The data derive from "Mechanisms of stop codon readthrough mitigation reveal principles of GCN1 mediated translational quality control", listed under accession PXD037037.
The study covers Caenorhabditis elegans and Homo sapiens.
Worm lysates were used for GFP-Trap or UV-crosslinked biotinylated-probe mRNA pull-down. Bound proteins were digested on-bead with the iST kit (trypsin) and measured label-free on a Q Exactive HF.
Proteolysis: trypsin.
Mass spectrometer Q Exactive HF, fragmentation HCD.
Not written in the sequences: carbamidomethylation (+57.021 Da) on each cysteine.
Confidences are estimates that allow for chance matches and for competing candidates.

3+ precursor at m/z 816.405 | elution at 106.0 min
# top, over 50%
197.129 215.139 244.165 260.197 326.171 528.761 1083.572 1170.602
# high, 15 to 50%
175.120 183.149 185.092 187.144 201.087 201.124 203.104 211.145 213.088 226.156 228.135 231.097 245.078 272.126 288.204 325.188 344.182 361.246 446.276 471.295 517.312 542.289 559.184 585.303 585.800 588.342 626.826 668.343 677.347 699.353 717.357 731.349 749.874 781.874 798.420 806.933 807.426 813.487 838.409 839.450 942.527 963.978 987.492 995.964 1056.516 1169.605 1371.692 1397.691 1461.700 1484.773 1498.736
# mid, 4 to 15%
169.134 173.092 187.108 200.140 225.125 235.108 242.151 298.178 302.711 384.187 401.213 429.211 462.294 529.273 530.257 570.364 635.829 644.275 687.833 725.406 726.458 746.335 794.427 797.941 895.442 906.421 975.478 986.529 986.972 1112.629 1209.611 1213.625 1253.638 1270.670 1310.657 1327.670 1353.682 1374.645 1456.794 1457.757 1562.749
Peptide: ITEIGGSNLTSGM[+15.9949]SPFGGHAASAIR
Match probability: 99%
Modified residues: oxidation on M13; Matched intensity: 52%; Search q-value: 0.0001; Protein: Intermediate filament protein ifa-4 (ifa-4, P90900); Protein's organism: Caenorhabditis elegans; Order not fixed by the main ion series: I1-T2, G5-S7, G12-M13, S22-A23
Annotated peaks: 175.120 y1 | 288.204 y2 | 446.276 y4 | 517.312 y5 | 588.342 y6 | 725.406 y7 | 839.450 y9 | 1083.572 y11 | 542.289 y11^2 | 1170.602 y12 | 585.800 y12^2 | 1374.645 y14 | 687.833 y14^2 | 731.349 y15^2 | 1562.749 y16 | 781.874 y16^2 | 838.409 y17^2 | 895.442 y18^2 | 995.964 y21^2 | 215.139 b2 | 344.182 b3 | 986.529 b10 | 1461.700 b15 | 1253.638 y13-CH4SO | 1310.657 y14-CH4SO | 1397.691 y15-CH4SO | 699.353 y15-CH4SO^2 | 1498.736 y16-CH4SO | 749.874 y16-CH4SO^2 | 963.978 y21-CH4SO^2 | 986.972 y21-H2O^2 | 197.129 b2-H2O | 326.171 b3-H2O | 1056.516 b11-NH3 | 187.144 a2 | 185.092 internal SP | 200.140 internal NL-CO | 203.104 internal TE-CO | 213.088 internal TE-H2O | 228.135 internal NL | 231.097 internal TE